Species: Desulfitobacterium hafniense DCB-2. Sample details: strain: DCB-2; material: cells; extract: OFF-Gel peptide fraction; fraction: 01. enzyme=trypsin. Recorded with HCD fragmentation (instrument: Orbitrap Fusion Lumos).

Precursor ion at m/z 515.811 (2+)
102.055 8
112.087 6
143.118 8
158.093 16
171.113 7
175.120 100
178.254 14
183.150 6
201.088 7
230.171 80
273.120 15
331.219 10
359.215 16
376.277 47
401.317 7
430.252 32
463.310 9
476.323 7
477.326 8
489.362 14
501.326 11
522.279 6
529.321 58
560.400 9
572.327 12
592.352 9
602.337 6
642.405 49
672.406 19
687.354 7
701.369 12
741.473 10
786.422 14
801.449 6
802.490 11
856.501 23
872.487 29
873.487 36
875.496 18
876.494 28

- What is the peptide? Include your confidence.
  [TMT6plex]-EAVLVDR
How sure: very high, 99%
Not ruled out: nothing close

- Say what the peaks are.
    175.120 y(1)
  672.406 y(6)
  359.215 b(1)
  430.252 b(2)
  529.321 b(3)
  642.405 b(4)
  741.473 b(5)
  856.501 b(6)
  158.093 y(1)-NH3
  273.120 y(2)-NH3
  331.219 a(1)
  501.326 a(3)
  143.118 int. AV-CO
  171.113 int. AV
  102.055 imm(E)
  112.087 imm(R-NH3)
  230.171 whole tag

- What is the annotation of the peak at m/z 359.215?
  At m/z 359.215: b(1), corresponding to the first residue (E), charge 1+.

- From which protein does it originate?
  Nudix hydrolase domain-containing protein (Dhaf_3823, B8FRS9), residues 412 to 418.

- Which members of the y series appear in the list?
  y1 and y6.